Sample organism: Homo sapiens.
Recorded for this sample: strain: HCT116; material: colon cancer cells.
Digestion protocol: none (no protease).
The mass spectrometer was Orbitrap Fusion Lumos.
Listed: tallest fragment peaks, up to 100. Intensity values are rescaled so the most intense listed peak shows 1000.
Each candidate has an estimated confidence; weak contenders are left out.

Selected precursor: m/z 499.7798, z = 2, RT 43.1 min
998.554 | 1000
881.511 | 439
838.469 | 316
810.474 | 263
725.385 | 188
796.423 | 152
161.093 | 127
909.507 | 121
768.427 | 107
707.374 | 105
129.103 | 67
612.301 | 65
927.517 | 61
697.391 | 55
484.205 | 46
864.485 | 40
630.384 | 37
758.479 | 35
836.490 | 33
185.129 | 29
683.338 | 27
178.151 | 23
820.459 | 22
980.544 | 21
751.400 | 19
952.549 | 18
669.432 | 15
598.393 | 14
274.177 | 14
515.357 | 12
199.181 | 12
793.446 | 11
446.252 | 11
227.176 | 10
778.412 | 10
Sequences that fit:
1. (-17.03)-QEKDKLLAA [0.99]
Chemical formula: C44H75N11O15
Calculated mass: 997.5444 Da
Intensity explained: 81%
Backbone bonds with an ion: 7 of 8
Protein match: Kinectin (KTN1, Q86UP2)
Residues: 335-343
Organism: Homo sapiens
Fragment assignments: 998.554 is precursor | 881.511 is a8 | 838.469 is b7 | 810.474 is a7 | 725.385 is b6 | 161.093 is y2 | 909.507 is b8 | 707.374 is b6-H2O | 612.301 is b5 | 697.391 is a6 | 484.205 is b4 | 630.384 is y6 | 758.479 is y7 | 820.459 is b7-H2O | 274.177 is y3 | 515.357 is y5 | 446.252 is b8-H2O^2